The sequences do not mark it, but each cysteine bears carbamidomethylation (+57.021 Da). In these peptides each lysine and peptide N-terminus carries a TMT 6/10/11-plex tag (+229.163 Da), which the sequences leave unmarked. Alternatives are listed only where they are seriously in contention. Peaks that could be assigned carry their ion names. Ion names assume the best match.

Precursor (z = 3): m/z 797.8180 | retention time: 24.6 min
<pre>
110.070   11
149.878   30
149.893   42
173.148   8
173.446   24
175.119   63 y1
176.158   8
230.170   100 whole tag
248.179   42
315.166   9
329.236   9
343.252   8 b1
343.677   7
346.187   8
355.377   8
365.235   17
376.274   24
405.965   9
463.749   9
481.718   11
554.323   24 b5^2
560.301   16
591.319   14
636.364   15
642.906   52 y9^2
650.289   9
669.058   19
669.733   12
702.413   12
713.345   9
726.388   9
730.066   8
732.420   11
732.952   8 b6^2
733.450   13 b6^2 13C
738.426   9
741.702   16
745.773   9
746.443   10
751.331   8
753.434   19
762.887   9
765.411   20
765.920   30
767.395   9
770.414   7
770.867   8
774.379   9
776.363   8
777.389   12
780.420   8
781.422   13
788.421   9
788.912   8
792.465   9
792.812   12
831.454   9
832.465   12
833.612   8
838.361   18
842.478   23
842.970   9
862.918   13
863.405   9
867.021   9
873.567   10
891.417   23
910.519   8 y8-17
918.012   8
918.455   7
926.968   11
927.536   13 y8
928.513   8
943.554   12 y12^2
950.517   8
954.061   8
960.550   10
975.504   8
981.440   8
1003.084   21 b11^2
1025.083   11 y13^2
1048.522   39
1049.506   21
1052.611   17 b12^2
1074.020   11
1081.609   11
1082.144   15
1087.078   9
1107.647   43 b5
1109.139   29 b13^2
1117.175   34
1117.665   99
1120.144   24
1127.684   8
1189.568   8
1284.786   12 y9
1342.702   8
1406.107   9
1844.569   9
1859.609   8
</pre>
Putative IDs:
1) LYKEDKPLCAVVIR: almost certain, 98%
PTMs: only the fixed ones | Elemental formula: C101[13C]12H190N23[15N]3O27S | Theoretical neutral mass: 2390.4328 Da | Precursor error: -0.3 ppm | Share of listed intensity explained: 27% | Backbone bonds with an ion: 7 of 13 | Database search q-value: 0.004 | Stretches of unproven order: K3-D5, P7-V11

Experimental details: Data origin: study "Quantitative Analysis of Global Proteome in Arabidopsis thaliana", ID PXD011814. The sample comes from Arabidopsis thaliana. Proteolytic enzyme: trypsin. How were the spectra acquired? On Q Exactive, using HCD.